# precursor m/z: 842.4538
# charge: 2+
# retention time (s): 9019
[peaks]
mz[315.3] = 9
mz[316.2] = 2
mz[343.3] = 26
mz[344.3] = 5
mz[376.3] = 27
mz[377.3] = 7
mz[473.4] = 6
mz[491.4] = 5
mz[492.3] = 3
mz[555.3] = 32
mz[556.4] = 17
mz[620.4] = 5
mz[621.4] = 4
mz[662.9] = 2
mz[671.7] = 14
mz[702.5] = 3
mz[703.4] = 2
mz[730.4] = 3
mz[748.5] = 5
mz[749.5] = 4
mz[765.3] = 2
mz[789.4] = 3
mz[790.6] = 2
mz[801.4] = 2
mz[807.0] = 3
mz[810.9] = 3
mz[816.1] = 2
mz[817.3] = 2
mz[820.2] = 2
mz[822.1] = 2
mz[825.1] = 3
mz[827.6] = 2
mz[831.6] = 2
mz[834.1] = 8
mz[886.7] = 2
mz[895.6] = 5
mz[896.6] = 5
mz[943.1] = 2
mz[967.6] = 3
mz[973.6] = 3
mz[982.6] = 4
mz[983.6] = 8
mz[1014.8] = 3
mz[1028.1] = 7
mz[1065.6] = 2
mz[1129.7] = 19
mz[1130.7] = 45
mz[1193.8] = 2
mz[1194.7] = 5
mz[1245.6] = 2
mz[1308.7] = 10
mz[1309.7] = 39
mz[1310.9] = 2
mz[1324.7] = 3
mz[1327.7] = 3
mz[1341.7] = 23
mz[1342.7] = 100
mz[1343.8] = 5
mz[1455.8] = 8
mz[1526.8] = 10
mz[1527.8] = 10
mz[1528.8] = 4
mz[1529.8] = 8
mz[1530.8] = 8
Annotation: y1 at 376.3, y2 at 491.4, y3 at 620.4, y4 at 748.5, y5 at 895.6, y6 at 982.6, y7 at 1129.7, y9 at 1341.7, y9^2+ at 671.7, b1 at 343.3, b3 at 555.3, b4 at 702.5, b5 at 789.4, b8 at 1193.8, b9 at 1308.7, y2-H2O at 473.4, y4-H2O at 730.4, y9-NH3 at 1324.7, a1 at 315.3, y1 M+1 at 377.3
Candidate: [+229.1629]-LPDFSFQEDK[+229.1629]
Confidence: 99%
PTMs: a TMT 6/10/11-plex tag on the N-terminus and a TMT 6/10/11-plex tag on K10
Chemical formula: C72[13C]8H120N14[15N]2O23
Calculated mass: 1682.8921 Da
Error: +0.5 ppm
Explained intensity: 37%
Backbone bonds with an ion: 8 of 9
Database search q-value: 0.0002
Protein match: Zinc finger FYVE domain-containing protein 16 (ZFYVE16, Q7Z3T8)
Protein positions: 326-335
Measured neutral mass: 1682.893 Da
Residues whose order the peaks leave open: P2-D3

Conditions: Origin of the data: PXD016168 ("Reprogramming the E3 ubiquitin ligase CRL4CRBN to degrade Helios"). The origin of the sample is Homo sapiens. Sample details: run type: fraction series; strain: Jurkat; material: cells; health: T-cell acute lymphoblastic leukemia cell line; time: 4 hours; tmt channels: vehicle (DMSO) x3, ALV1 1 µM, ALV2 1 µM; fraction: 24. Proteins were subjected to digestion with trypsin. The spectra come from Orbitrap Fusion Lumos, and fragmentation was by CID. Fragment tolerance: 0.5 m/z.